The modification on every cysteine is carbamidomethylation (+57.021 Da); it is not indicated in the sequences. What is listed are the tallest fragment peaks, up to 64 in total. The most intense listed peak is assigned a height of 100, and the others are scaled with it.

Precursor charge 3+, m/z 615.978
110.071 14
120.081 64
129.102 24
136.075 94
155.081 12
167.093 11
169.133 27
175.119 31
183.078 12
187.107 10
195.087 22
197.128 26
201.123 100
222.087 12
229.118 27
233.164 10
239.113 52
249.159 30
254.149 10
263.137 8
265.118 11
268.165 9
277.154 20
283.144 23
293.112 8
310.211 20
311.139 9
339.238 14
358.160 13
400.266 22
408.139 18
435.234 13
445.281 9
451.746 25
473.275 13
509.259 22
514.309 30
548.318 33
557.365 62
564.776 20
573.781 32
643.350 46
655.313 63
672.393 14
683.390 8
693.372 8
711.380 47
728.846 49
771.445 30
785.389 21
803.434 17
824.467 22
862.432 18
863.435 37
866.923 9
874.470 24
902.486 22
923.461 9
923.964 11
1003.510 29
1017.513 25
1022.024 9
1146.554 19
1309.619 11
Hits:
#1 LYLFYEDMKENPKR	high, 99%
Monoisotopic mass: 1844.9131 Da
Share of listed intensity explained: 49%
Observed mass: 1844.912 Da
Stretches of unproven order: P12-K13
Matched peaks:
mz,ion
120.08,immonium F
136.08,immonium Y
175.12,y1
249.16,a2
265.12,internal-YE-CO
277.15,b2
283.14,internal-FY-CO
293.11,internal-YE
311.14,internal-FY
400.27,y3
408.14,internal-YED
451.75,y7^2
509.26,y8^2
514.31,y4
564.78,y9-H2O^2
573.78,y9^2
643.35,y5
655.31,y10^2
728.85,y11^2
771.45,y6
785.39,y12^2
866.92,y13^2
902.49,y7
923.46,precursor^2
923.96,precursor^2 iso1
1017.51,y8
1146.55,y9
1309.62,y10

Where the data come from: This one is from Homo sapiens. Method used for fragmentation: HCD.